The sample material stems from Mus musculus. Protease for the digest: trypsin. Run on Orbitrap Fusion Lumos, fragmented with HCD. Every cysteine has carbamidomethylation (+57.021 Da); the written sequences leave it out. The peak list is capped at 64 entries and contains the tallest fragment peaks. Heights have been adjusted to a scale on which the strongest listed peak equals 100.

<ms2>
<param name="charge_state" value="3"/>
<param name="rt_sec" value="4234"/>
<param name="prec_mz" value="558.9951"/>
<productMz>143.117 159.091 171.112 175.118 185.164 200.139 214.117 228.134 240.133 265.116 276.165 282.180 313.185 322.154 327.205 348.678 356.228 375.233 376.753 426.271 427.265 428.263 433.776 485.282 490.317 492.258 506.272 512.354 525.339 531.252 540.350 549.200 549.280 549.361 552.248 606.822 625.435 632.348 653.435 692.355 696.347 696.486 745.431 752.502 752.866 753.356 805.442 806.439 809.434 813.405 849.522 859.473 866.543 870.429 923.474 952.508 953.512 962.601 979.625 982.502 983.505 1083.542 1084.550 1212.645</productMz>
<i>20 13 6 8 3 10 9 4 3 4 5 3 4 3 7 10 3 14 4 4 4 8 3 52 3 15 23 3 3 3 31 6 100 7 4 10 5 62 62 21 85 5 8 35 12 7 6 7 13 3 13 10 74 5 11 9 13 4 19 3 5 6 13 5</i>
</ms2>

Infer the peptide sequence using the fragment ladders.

The neutral mass calculated from the precursor m/z 558.9951 and charge 3+ is 1673.963 Da.

The y series is read from the C-terminus and starts from water plus a proton (19.018):
y1 175.118: +156.100 = R
y2 322.154: +147.036 = M(+15.99)
y4 492.258: +170.104 = tentatively A + V, or G + L/I, order unknown
y5 549.280: +57.022 = G
y6 696.347: +147.067 = F
y7 809.434: +113.087 = L/I
y8 923.474: +114.040 = N
What remains between the final y ion and the whole peptide (MH+)? 751.50 = residues left unassigned

The b ladder begins at 1.007 (a proton) and is read from the N-terminus:
b ion 356.228: +355.221 = residues left unassigned
b ion 427.265: +71.037 = A
b ion 540.350: +113.085 = L/I
b ion 653.435: +113.085 = L/I
b ion 752.502: +99.067 = V
b ion 866.543: +114.041 = N
b ion 979.625: +113.082 = L/I

Reading, N- to C-terminus: [355.221 Da]ALLVNLFG[170.104 Da]M(+15.99)R (unresolved stretches are given as masses). Each L may be isoleucine.

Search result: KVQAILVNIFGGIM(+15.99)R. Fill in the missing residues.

355.221 Da is KVQ, whose residues add up to 355.222.
170.104 Da is GI, whose residues add up to 170.106.
Its calculated mass is 1673.965 Da, and the precursor gives 1673.963.

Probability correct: 99%
Fragment assignments:
549.280 → y5
696.347 → y6
866.543 → b8
632.348 → y6-CH4SO
653.435 → b6
485.282 → y5-CH4SO
752.502 → b7
540.350 → b5
979.625 → b9
492.258 → y4
809.434 → y7
849.522 → b8-NH3
923.474 → y8
859.473 → y8-CH4SO
200.139 → internal VQ-CO
348.678 → y6++
214.117 → internal VN
745.431 → y7-CH4SO
428.263 → y4-CH4SO
175.118 → y1
625.435 → a6
228.134 → internal VQ
313.185 → internal QAI
427.265 → b4
376.753 → b7++
962.601 → b9-NH3
426.271 → internal QAIL
322.154 → y2
512.354 → a5
433.776 → b8++
356.228 → b3
490.317 → b9++
Looks chimeric with: AVYEKMFLWMVTR, 3+, precursor 558.62. Ions: b2 171.112, y2 276.165, y3 375.233, y4 506.272, y5 692.355, y6 805.442, y7 952.508, b8 982.502, y8 1083.542